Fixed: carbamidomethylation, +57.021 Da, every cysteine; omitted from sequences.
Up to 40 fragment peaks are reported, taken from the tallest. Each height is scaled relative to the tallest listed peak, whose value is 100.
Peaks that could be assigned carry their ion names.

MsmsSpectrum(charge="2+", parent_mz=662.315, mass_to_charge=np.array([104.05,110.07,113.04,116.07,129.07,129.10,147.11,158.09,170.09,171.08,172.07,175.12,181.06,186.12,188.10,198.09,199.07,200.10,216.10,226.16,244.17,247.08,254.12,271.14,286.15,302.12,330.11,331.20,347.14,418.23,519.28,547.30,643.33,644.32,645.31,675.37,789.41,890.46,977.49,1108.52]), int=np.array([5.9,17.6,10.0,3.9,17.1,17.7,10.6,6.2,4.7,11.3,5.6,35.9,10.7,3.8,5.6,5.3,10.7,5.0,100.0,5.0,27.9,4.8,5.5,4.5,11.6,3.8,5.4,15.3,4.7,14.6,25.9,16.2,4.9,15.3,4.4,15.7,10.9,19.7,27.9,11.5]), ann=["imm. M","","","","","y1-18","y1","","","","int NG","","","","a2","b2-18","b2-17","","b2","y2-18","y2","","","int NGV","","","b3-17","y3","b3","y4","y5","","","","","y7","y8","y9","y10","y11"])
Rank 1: TNMSTNGVTSSPK
Confidence in the match: 99%
Modifications: none
Formula: C52H90N16O22S
Theoretical neutral mass: 1322.6136 Da
Intensity explained: 65%
Cleavages seen: 10 of 12
Protein: Lysine decarboxylase-like protein (NCU06711, Q1K6Y0)
Protein positions: 2-14
Organism: Neurospora crassa
Measured neutral mass: 1322.615 Da
Residues the ladder does not order: T1-N2, G7-V8

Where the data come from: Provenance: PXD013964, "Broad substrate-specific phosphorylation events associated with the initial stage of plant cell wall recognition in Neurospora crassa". The sample under study is from Neurospora crassa. Experimental condition: strain: FGSC 2489; genotype: wild type; medium: Vogel's salts, pre-grown on 2% sucrose; treatment: D-xylose; dose: 2 mM; time: 2 minute. The enzyme used for digestion was trypsin. Spectrometer: Q Exactive.